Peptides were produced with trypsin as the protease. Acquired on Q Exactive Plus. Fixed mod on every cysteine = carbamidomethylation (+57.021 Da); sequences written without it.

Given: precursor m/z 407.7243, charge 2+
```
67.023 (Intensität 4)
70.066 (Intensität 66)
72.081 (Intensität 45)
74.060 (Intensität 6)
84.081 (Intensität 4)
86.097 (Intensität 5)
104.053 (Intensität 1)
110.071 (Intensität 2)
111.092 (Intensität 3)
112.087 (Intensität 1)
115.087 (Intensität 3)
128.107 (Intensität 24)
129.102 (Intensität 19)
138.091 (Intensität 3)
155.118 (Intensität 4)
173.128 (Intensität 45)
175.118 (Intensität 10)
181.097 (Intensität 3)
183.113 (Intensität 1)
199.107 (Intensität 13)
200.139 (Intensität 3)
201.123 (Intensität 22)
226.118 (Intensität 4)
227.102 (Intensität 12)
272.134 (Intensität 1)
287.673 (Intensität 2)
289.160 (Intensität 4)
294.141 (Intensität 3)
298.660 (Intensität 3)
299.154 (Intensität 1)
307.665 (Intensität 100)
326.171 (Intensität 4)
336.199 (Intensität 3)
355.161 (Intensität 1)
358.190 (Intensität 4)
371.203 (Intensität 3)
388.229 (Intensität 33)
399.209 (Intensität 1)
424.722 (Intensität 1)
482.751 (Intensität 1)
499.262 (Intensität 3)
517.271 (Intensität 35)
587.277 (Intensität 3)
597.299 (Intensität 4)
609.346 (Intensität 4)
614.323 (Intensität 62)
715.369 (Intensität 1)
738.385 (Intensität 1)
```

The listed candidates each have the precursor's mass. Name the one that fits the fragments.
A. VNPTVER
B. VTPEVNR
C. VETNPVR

The answer is B, VTPEVNR. How many b and y ions does each candidate match? 3 for A, 9 for B and 3 for C.

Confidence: almost certain, 99%
Annotated peaks:
- 70.066: P immonium
- 72.081: V immonium
- 74.060: T immonium
- 112.087: R-NH3 immonium
- 173.128: a(2)+
- 175.118: y(1)+
- 181.097: internal-TP-H2O
- 183.113: b(2)-H2O+
- 199.107: internal-TP
- 201.123: b(2)+
- 227.102: internal-PE
- 272.134: y(2)-NH3+
- 289.160: y(2)+
- 298.660: y(5)-H2O++
- 299.154: y(5)-NH3++
- 307.665: y(5)++
- 326.171: internal-PEV
- 358.190: y(6)++
- 371.203: y(3)-NH3+
- 388.229: y(3)+
- 399.209: prec-NH3++
- 499.262: y(4)-H2O+
- 517.271: y(4)+
- 597.299: y(5)-NH3+
- 614.323: y(5)+
- 715.369: y(6)+